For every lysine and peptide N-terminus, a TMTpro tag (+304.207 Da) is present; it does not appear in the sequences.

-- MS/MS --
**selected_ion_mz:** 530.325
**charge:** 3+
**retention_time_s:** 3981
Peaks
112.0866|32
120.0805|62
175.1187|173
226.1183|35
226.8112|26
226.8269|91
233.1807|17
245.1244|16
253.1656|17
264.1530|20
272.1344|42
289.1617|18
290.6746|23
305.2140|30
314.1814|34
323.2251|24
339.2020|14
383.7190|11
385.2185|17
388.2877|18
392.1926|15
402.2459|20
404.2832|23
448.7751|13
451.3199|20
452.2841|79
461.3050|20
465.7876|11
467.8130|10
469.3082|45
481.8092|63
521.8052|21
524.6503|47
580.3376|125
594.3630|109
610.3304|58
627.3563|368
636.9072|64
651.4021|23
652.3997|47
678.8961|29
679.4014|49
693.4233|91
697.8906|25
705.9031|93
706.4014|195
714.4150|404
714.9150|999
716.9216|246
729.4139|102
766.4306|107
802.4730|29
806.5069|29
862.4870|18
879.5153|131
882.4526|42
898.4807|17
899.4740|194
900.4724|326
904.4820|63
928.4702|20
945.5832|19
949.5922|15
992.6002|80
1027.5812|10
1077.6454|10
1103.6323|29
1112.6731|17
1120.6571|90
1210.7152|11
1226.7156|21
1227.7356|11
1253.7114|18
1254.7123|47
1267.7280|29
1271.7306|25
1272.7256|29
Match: FQLLRPQINR
Probability correct: 99%
Competing matches: none
PTMs: only the fixed ones | Calculated monoisotopic mass: 1587.9534 Da | Share of listed intensity explained: 33% | Cleavages seen: 8 of 9 | Measured neutral mass: 1587.953 Da | Order not fixed by the main ion series: P6-Q7
Peak labels: 175.1187 (y(1)) | 289.1617 (y(2)) | 402.2459 (y(3)) | 627.3563 (y(5)) | 314.1814 (y(5) 2+) | 448.7751 (y(7) 2+) | 452.2841 (b(1)) | 580.3376 (b(2)) | 693.4233 (b(3)) | 806.5069 (b(4)) | 481.8092 (b(5) 2+) | 594.3630 (b(7) 2+) | 272.1344 (y(2)-NH3) | 385.2185 (y(3)-NH3) | 610.3304 (y(5)-NH3) | 766.4306 (y(6)-NH3) | 383.7190 (y(6)-NH3 2+) | 879.5153 (y(7)-NH3) | 992.6002 (y(8)-NH3) | 1120.6571 (y(9)-NH3) | 945.5832 (b(5)-NH3) | 524.6503 (p-NH3 3+) | 339.2020 (int PQI) | 112.0866 (immonium R-NH3) | 120.0805 (immonium F) | 305.2140 (whole tag)

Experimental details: Digestion protease: trypsin. The mass spectrometer used for acquisition was Orbitrap Fusion Lumos.